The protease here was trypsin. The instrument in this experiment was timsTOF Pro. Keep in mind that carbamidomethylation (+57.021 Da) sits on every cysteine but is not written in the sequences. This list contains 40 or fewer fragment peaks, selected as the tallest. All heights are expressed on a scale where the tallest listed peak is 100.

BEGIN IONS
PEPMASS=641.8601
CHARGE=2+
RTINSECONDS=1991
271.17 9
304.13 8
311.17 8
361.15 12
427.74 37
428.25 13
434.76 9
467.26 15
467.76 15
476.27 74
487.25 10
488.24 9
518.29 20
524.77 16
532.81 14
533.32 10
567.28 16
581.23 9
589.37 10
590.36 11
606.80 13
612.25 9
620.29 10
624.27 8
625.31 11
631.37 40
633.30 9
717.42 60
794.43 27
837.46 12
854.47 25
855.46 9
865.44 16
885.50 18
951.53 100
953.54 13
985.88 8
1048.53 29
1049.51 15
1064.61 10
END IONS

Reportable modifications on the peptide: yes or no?
No modifications to list.

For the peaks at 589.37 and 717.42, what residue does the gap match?
The observed gap, 128.05, agrees with the residue mass of glutamine (Q), 128.06.

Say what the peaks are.
271.17 is y2-NH3, 427.74 is y7^2+, 467.26 is y8-H2O^2+, 467.76 is y8-NH3^2+, 476.27 is y8^2+, 532.81 is y9^2+, 589.37 is y5, 717.42 is y6, 837.46 is y7-NH3, 854.47 is y7, 951.53 is y8, 1064.61 is y9

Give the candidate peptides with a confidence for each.
AFLPHQTVTIR (confident, 99%)

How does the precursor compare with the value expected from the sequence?
m/z (calc) = 641.8670; error = -10.7 ppm.

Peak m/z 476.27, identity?
Ion: y8^2+. m/z: 476.27. Corresponds to the last 8 residues (PHQTVTIR), charge 2+.

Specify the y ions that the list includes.
y5, y6, y7, y8 and y9.

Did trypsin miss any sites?
Zero missed sites.